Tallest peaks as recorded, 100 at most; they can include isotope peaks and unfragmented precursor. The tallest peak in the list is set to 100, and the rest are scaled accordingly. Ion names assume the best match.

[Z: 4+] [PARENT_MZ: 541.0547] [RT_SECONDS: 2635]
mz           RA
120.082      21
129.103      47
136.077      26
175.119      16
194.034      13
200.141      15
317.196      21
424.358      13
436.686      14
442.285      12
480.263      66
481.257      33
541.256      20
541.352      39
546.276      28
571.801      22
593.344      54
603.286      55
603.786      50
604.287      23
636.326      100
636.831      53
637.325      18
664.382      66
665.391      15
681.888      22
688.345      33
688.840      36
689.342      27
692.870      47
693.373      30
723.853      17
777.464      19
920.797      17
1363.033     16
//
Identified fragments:
175.12	y1
317.20	y3
480.26	y4
593.34	y5
664.38	y6
777.46	y7
571.80	b10++
636.33	b11++
692.87	b12++
136.08	immonium Y
636.83	b11++ 13C
665.39	y6 13C
693.37	b12++ 13C
Top hit: VKEAVREMAQELLALYAAR
How sure: 90%
Modifications: none
Molecular formula: C95H161N27O28S
Calculated mass: 2160.1725 Da
Precursor mass error: +7.9 ppm
Intensity explained: 48%
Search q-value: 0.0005
Measured neutral mass: 2160.190 Da
Stretches of unproven order: V1-Q10

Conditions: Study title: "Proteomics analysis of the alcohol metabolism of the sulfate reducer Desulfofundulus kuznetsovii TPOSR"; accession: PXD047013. Sampled organism(s): Desulfofundulus sp. TPOSR. Sample details: strain: TPOSR (DSM 110707); genome: GCF_011393055.1; material: cells; treatment: lactate (20 mM) as electron donor; time: mid-exponential phase. The proteins were cleaved with trypsin. MS/MS on Orbitrap Exploris 480, fragmentation by HCD.